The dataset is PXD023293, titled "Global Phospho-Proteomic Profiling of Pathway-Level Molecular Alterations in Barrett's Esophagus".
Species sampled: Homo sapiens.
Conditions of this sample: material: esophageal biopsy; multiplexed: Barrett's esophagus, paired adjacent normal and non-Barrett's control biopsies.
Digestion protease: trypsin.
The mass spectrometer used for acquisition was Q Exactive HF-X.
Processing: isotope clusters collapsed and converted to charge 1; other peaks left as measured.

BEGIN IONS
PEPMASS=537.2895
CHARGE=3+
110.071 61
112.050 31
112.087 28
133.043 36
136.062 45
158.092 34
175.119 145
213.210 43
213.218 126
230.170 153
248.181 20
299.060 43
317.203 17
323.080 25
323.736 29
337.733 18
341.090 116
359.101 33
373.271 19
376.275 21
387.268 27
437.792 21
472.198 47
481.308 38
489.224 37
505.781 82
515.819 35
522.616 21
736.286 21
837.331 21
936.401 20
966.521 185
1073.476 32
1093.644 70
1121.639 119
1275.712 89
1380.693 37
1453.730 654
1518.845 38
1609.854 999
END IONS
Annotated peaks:
112.087: Imm-R-NH3
133.043: Imm-C(cam)
158.092: y1-NH3
175.119: y1
230.170: intact tag
317.203: b1
337.733: b2++
387.268: b3++
437.792: b4++
472.198: y4-NH3
481.308: b5++
489.224: y4
736.286: y6
837.331: y7
936.401: y8
1093.644: a6
1121.639: b6
1275.712: b8
1609.854: p
Top hit: [+229.1629]-SK[+229.1629]VTSC[+57.0215]PGC[+57.0215]R
Confidence: near certain, 99%
Modifications: a TMT 6/10/11-plex tag on the N-terminus, a TMT 6/10/11-plex tag on K2, carbamidomethylation on C6 and carbamidomethylation on C9; Chemical formula: C60[13C]8H118N18[15N]2O20S2; Precursor mass error: -0.9 ppm; Share of listed intensity explained: 53%; Observed mass: 1608.847 Da; Order not fixed by the main ion series: P7-G8